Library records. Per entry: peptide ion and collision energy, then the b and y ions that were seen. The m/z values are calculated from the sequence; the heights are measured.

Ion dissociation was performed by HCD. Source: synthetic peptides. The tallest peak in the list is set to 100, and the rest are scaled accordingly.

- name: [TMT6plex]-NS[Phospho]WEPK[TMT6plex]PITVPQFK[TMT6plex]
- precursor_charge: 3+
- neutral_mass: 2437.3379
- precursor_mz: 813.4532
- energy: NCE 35
344.213, 16 [b1]
374.731, 8 [y4²⁺]
376.276, 45 [y1]
511.211, 3 [b2]
523.344, 16 [y2]
640.826, 18 [b6²⁺]
651.403, 7 [y3]
745.894, 3 [b8²⁺]
748.456, 100 [y4]
807.013, 41 [y10²⁺]
826.333, 14 [b4]
845.952, 3 [b10²⁺]
847.524, 9 [y5]
871.534, 4 [y11²⁺]
948.572, 11 [y6]
964.574, 7 [y12²⁺]
1158.708, 19 [y8]
END

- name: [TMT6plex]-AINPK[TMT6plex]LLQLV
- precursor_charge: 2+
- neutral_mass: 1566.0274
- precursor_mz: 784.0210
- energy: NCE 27
231.170, 1 [y2]
301.207, 13 [b1]
359.229, 2 [y3]
414.291, 16 [b2]
491.826, 7 [b5²⁺]
528.334, 17 [b3]
548.368, 16 [b6²⁺]
604.910, 36 [b7²⁺]
668.939, 80 [b8²⁺]
725.482, 100 [b9²⁺]
982.645, 2 [b5]
1039.708, 13 [y7]
1153.751, 12 [y8]
1208.813, 4 [b7]
1266.835, 6 [y9]
END

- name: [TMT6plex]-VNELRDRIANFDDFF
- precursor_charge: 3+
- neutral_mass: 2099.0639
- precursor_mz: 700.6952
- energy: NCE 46
166.086, 96 [y1]
313.155, 19 [y2]
329.239, 59 [b1]
421.258, 7 [b5²⁺]
443.282, 86 [b2]
478.772, 31 [b6²⁺]
556.822, 8 [b7²⁺]
572.324, 100 [b3]
648.883, 11 [b9²⁺]
685.408, 33 [b4]
705.904, 10 [b10²⁺]
836.952, 13 [b12²⁺]
841.509, 8 [b5]
956.536, 10 [b6]
END

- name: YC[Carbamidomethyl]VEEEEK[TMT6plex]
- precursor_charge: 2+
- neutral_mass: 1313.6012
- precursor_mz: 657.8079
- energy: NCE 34
324.101, 98 [b2]
376.276, 45 [y1]
423.170, 8 [b3]
505.318, 51 [y2]
634.361, 47 [y3]
763.404, 60 [y4]
892.446, 94 [y5]
991.515, 100 [y6]
END

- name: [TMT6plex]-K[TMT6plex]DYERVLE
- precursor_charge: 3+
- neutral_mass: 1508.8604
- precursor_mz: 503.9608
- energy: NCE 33
148.060, 19 [y1]
261.145, 15 [y2]
294.218, 10 [b1²⁺]
351.731, 100 [b2²⁺]
433.263, 16 [b3²⁺]
497.784, 29 [b4²⁺]
516.314, 11 [y4]
575.835, 3 [b5²⁺]
625.369, 2 [b6²⁺]
645.357, 2 [y5]
808.420, 28 [y6]
923.447, 5 [y7]
END

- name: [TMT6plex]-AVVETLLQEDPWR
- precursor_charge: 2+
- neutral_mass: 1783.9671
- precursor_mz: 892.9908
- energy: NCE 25
175.119, 4 [y1]
301.207, 10 [b1]
400.276, 12 [b2]
458.251, 100 [y3]
499.344, 9 [b3]
573.278, 8 [y4]
628.387, 9 [b4]
702.321, 2 [y5]
729.434, 4 [b5]
830.379, 4 [y6]
842.518, 8 [b6]
943.463, 4 [y7]
955.603, 7 [b7]
1056.547, 2 [y8]
1083.661, 4 [b8]
1157.595, 5 [y9]
1212.704, 6 [b9]
1286.638, 4 [y10]
1327.731, 51 [b10]
1385.706, 7 [y11]
1484.774, 5 [y12]
END

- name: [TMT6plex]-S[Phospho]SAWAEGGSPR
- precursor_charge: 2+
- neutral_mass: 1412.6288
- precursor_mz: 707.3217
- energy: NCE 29
175.119, 84 [y1]
272.172, 49 [y2]
359.204, 9 [y3]
397.169, 49 [b1]
416.225, 10 [y4]
473.247, 100 [y5]
484.201, 7 [b2]
555.238, 38 [b3]
602.289, 20 [y6]
673.326, 52 [y7]
741.317, 21 [b4]
812.354, 17 [b5]
859.406, 32 [y8]
930.443, 21 [y9]
941.397, 25 [b6]
1017.475, 61 [y10]
END

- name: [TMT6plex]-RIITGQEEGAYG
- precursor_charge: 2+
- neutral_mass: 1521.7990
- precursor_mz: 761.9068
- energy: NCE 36
239.103, 31 [y2]
310.140, 1 [y3]
386.271, 5 [b1]
449.787, 9 [b6²⁺]
499.355, 2 [b2]
514.309, 26 [b7²⁺]
578.830, 37 [b8²⁺]
607.341, 100 [b9²⁺]
612.439, 4 [b3]
642.859, 46 [b10²⁺]
713.487, 2 [b4]
724.391, 7 [b11²⁺]
770.509, 3 [b5]
898.567, 5 [b6]
1027.610, 5 [b7]
1156.652, 5 [b8]
1213.674, 8 [b9]
1284.711, 10 [b10]
END

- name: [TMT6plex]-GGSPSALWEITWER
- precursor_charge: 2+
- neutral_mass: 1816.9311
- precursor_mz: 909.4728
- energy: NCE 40
175.119, 85 [y1]
287.192, 21 [b1]
304.162, 12 [y2]
344.213, 22 [b2]
431.245, 48 [b3]
591.289, 20 [y4]
615.330, 34 [b5]
686.367, 89 [b6]
704.373, 37 [y5]
799.451, 100 [b7]
833.415, 11 [y6]
985.530, 28 [b8]
1019.495, 18 [y7]
1114.573, 33 [b9]
1132.579, 12 [y8]
1387.700, 19 [y11]
1531.754, 10 [y13]
1643.827, 15 [b13]
END